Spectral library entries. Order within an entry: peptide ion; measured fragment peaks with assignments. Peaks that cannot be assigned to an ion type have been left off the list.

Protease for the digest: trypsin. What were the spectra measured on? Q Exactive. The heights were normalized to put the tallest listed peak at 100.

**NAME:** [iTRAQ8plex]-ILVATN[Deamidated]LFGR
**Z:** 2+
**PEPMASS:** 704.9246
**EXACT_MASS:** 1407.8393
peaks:
112.0869: 3 imm R-17 / 158.0921: 4 y1-17 / 175.1185: 18 y1 / 215.1136: 9 y2-17 / 232.1393: 3 y2
362.1820: 8 y3-17 / 379.2082: 4 y3 / 390.2957: 9 a1 / 418.2913: 51 b1 / 492.2918: 100 y4
503.3768: 3 a2 / 531.3749: 18 b2 / 602.4567: 3 a3 / 607.3188: 16 y5 / 630.4395: 10 b3
701.4763: 3 b4 / 708.3662: 4 y6 / 779.4007: 9 y7 / 878.4712: 17 y8 / 917.5523: 4 b6
991.5529: 34 y9
Posterior probability: 99%